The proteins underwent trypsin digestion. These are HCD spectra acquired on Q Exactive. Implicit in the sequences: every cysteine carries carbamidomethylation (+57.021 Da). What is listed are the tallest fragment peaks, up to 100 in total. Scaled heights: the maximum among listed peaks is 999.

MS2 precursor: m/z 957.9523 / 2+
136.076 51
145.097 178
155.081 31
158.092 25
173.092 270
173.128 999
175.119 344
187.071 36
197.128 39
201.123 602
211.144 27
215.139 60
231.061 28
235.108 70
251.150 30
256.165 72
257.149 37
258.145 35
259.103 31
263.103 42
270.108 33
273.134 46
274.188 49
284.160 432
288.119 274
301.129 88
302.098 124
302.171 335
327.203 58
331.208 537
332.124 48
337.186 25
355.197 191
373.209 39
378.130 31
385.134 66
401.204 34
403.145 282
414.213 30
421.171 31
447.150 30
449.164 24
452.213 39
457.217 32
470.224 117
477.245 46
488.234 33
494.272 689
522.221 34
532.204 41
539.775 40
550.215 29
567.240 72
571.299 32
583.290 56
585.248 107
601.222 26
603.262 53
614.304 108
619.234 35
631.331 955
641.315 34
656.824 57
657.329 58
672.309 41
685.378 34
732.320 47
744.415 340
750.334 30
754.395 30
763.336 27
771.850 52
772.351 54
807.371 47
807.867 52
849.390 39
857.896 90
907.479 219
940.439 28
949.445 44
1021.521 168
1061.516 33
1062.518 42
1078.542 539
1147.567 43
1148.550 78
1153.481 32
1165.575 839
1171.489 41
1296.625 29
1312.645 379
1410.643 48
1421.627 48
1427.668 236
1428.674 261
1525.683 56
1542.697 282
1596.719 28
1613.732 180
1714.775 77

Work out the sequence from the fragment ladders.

The neutral mass is 1913.890 Da for the 2+ precursor at m/z 957.9523.

y ions read from the C-terminal end; the starting point is water plus a proton (19.018):
y1 175.119: +156.101 = R
y2 274.188: +99.069 = V
y3 331.208: +57.020 = G
y4 494.272: +163.064 = Y
y5 631.331: +137.059 = H
y6 744.415: +113.084 = L/I
y7 907.479: +163.064 = Y
y8 1021.521: +114.042 = N
y9 1078.542: +57.021 = G
y10 1165.575: +87.033 = S
y11 1312.645: +147.070 = F
y12 1427.668: +115.023 = D
y13 1542.697: +115.029 = D
y14 1613.732: +71.035 = A
y15 1714.775: +101.043 = T
Subtracting the last y ion from MH+: 200.12 = a gap consistent with L/I + S, or T + V

b ladder as read from the N-terminus, with a proton (1.007) as the base:
b2 201.123: +200.116 = a gap consistent with L/I + S, or T + V
b3 302.171: +101.048 = T
b4 373.209: +71.038 = A
b5 488.234: +115.025 = D
b6 603.262: +115.028 = D
b7 750.334: +147.072 = F
b 1171.489: +421.155 = a stretch that the mass alone does not identify
b 1421.627: +250.138 = a gap consistent with H + L/I

Sequence with mass gaps: [200.116]TADDFSGNYLHYGVR. Read L as L or I.

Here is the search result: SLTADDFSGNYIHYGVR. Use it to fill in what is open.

200.116 = SL (calculated 200.116)
The peptide's calculated mass is 1913.891 Da.

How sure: 0.99
Marked peaks:
y1 +R	175.119
y2 +V	274.188
y3 +G	331.208
y4 +Y	494.272
y5 +H	631.331
y6 +I	744.415
y7 +Y	907.479
y8 +N	1021.521
y9 +G	1078.542
y9²⁺	539.775
y10 +S	1165.575
y10²⁺	583.290
y11 +F	1312.645
y11²⁺	656.824
y12 +D	1427.668
y13 +D	1542.697
y13²⁺	771.850
y14 +A	1613.732
y14²⁺	807.371
y15 +T	1714.775
y15²⁺	857.896
b2 +SL	201.123
b3 +T	302.171
b4 +A	373.209
b5 +D	488.234
b6 +D	603.262
b7 +F	750.334
b11	1171.489
b13 +IH	1421.627
y1-NH3	158.092
y4-NH3	477.245
y5-NH3	614.304
y9-NH3	1061.516
y10-H2O	1147.567
y10-NH3	1148.550
y12-NH3	1410.643
y13-NH3	1525.683
y13-NH3²⁺	763.336
y14-NH3	1596.719
b3-H2O	284.160
b4-H2O	355.197
b5-H2O	470.224
b6-H2O	585.248
b7-H2O	732.320
b11-H2O	1153.481
a2	173.128
p-NH3²⁺	949.445
internal TA-CO	145.097
internal TA-H2O	155.081
internal TA	173.092
internal AD	187.071
internal LT-H2O	197.128
internal LT	215.139
internal DD	231.061
internal FS	235.108
internal IH	251.150
internal SGN	259.103
internal DF	263.103
internal TAD-H2O	270.108
internal HY-CO	273.134
internal TAD	288.119
internal HY	301.129
internal ADD	302.098
internal DDF	378.130
internal LTAD	401.204
internal TADD	403.145
internal YIH	414.213
internal ADDF	449.164
internal HYGV	457.217
imm Y	136.076
y11²⁺ iso1	657.329
y13²⁺ iso1	772.351
y14²⁺ iso1	807.867
y9-NH3 iso1	1062.518
y12 iso1	1428.674